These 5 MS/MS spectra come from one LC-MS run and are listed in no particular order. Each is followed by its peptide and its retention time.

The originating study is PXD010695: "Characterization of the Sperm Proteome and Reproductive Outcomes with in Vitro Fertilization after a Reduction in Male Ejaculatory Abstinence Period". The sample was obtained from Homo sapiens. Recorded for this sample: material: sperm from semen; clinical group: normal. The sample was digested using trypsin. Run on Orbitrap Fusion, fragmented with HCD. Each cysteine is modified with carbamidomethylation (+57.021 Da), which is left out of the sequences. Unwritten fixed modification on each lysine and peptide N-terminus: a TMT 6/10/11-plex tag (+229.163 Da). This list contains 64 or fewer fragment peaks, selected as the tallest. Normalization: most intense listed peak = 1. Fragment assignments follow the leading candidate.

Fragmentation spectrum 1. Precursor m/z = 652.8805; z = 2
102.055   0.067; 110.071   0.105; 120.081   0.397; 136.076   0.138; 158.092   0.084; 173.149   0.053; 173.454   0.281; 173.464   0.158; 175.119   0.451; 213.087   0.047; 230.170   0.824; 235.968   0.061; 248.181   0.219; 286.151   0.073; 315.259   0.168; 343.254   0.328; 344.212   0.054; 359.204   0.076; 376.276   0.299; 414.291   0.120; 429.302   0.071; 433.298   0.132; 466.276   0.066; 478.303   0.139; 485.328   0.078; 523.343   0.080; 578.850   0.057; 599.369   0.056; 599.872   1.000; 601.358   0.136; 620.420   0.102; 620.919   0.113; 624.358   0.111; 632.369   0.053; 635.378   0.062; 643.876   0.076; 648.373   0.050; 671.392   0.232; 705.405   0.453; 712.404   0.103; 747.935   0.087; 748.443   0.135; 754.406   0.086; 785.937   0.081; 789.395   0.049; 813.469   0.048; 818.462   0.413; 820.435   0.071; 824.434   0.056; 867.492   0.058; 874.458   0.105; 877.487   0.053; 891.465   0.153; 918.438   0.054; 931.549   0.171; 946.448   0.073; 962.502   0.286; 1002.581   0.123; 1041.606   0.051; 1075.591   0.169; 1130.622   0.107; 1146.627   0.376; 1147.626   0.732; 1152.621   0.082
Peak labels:
y1+ 175.119
y6+ 705.405
y7+ 820.435
y8+ 891.465
y9+ 962.502
b1+ 343.254
b2+ 414.291
b3+ 485.328
b5+ 671.392
b6+ 818.462
b7+ 931.549
b8+ 1002.581
y1-NH3+ 158.092
y2-NH3+ 286.151
a1+ 315.259
precursor-H2O++ 643.876
Imm-F 120.081
whole tag 230.170
Proposed peptide: LAAN(+0.98)AFLAQR - confident
Elution time: 27.0 minutes

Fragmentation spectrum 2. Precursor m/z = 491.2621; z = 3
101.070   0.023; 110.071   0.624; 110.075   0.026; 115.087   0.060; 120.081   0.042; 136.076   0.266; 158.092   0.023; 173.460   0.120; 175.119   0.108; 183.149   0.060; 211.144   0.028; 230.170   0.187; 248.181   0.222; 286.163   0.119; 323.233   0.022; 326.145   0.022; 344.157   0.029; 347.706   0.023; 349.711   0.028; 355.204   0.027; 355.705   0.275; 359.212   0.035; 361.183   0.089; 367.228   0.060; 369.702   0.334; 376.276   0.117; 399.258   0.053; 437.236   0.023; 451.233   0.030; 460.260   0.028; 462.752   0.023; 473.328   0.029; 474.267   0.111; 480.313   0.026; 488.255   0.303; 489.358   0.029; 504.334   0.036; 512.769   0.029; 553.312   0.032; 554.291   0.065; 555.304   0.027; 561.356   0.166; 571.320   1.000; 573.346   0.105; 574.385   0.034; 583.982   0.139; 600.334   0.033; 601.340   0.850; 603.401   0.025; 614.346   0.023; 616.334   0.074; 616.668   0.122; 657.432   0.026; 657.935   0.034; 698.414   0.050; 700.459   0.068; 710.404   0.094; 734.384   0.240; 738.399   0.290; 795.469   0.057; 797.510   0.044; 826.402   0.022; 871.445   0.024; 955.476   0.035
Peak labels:
y1+ 175.119
y3+ 361.183
y4+ 474.267
y5+ 571.320
y5++ 286.163
y6+ 734.384
y7+ 871.445
b1+ 359.212
b2+ 488.255
b3+ 601.340
b4+ 738.399
b4++ 369.702
b5++ 451.233
y1-NH3+ 158.092
y3-NH3+ 344.157
y5-H2O+ 553.312
y5-NH3+ 554.291
a2+ 460.260
a3+ 573.346
a4+ 710.404
int. PL-CO 183.149
int. PL 211.144
Imm-H 110.071
Imm-Y 136.076
whole tag 230.170
Proposed peptide: EELHYPLGER - confident
Elution time: 19.4 minutes

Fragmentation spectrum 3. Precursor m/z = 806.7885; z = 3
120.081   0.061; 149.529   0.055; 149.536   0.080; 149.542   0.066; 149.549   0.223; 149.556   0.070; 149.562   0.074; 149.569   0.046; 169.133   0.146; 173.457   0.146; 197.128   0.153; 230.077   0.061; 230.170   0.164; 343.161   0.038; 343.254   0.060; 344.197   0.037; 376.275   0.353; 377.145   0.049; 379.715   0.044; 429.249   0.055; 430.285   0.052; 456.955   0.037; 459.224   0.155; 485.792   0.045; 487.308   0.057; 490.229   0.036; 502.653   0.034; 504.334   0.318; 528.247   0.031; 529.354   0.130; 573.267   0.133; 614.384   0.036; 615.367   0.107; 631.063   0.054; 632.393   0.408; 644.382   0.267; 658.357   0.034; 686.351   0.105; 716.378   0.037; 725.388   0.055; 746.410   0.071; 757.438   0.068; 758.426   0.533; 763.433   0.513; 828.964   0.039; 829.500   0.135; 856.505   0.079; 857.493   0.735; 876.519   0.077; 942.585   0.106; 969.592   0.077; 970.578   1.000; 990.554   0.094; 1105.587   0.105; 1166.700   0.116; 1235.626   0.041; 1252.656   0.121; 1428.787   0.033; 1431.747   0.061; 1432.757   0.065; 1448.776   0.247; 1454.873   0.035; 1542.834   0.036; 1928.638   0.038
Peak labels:
y1+ 376.275
y2+ 504.334
y3+ 632.393
y4+ 763.433
y5+ 876.519
y6+ 990.554
y7+ 1105.587
y8+ 1252.656
y10+ 1448.776
b1+ 343.254
b2+ 430.285
b3+ 529.354
b4+ 644.382
b5+ 758.426
b6+ 857.493
b7+ 970.578
b9+ 1166.700
b11+ 1428.787
b12+ 1542.834
y2-NH3+ 487.308
y3-H2O+ 614.384
y3-NH3+ 615.367
y4-NH3+ 746.410
y8-NH3+ 1235.626
y10-NH3+ 1431.747
y10-NH3++ 716.378
a6+ 829.500
a7+ 942.585
int. PV-CO 169.133
int. PV 197.128
int. N(+0.98)N 230.077
int. DNL 343.161
int. PVF 344.197
int. FDN 377.145
int. PVFD 459.224
int. FDNL 490.229
int. PVFDN 573.267
int. PVFDNL 686.351
Imm-F 120.081
whole tag 230.170
y10-NH3+ isotope 1432.757
Proposed peptide: ISVN(+0.98)NVLPVFDNLMQQK - confident
Elution time: 35.3 minutes

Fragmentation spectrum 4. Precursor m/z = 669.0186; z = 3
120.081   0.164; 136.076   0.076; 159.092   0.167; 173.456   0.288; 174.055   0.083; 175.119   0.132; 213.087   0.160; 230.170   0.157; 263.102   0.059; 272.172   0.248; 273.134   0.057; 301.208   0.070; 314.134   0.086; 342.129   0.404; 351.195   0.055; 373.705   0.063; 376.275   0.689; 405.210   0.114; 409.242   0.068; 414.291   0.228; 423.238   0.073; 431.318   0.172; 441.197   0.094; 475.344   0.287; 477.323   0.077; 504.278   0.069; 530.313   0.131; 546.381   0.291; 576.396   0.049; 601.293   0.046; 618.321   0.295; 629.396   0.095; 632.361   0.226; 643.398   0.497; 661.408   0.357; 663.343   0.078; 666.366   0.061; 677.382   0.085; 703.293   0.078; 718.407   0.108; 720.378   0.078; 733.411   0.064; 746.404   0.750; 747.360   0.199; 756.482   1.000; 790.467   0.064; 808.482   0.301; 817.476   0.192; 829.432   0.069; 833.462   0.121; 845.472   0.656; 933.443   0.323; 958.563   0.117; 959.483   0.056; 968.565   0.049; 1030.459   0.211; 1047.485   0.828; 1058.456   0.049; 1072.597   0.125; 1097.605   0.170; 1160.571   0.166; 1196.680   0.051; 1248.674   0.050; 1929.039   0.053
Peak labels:
y1+ 175.119
y3+ 405.210
y4+ 504.278
y5+ 618.321
y6+ 747.360
y7+ 933.443
y8+ 1047.485
y9+ 1160.571
b1+ 301.208
b2+ 414.291
b3+ 632.361
b4+ 746.404
b5+ 845.472
b6+ 958.563
b7+ 1072.597
y5-NH3+ 601.293
y8-NH3+ 1030.459
a4+ 718.407
a5+ 817.476
precursor-NH3+++ 663.343
Imm-W 159.092
whole tag 230.170
Proposed peptide: AIW(+31.99)NVINWENVTER - fairly confident
Elution time: 33.2 minutes

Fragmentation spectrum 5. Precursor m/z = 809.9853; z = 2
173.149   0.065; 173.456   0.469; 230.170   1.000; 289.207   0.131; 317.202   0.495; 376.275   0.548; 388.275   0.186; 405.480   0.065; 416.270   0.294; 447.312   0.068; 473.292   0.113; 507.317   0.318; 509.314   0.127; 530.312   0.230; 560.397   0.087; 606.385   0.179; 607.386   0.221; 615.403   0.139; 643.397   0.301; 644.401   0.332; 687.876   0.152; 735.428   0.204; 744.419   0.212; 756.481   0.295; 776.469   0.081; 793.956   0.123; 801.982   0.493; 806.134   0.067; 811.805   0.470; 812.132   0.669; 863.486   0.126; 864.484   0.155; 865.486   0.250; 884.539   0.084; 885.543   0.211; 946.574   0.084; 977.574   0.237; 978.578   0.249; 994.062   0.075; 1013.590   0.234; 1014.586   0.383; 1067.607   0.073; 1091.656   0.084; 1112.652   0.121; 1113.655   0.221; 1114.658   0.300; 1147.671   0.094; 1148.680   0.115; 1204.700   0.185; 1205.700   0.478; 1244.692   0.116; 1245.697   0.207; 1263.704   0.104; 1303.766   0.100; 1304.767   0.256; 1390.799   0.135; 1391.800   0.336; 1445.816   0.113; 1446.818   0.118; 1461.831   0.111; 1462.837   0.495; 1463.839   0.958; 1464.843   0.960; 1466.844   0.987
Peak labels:
y1+ 376.275
y2+ 507.317
y3+ 606.385
y4+ 735.428
y5+ 863.486
b1+ 317.202
b2+ 416.270
b3+ 473.292
b4+ 530.312
b5+ 643.397
b6+ 756.481
b7+ 884.539
b8+ 1013.590
b9+ 1112.652
a1+ 289.207
a2+ 388.275
a5+ 615.403
whole tag 230.170
Proposed peptide: SVGGLLQEVMK - confident
Elution time: 33.2 minutes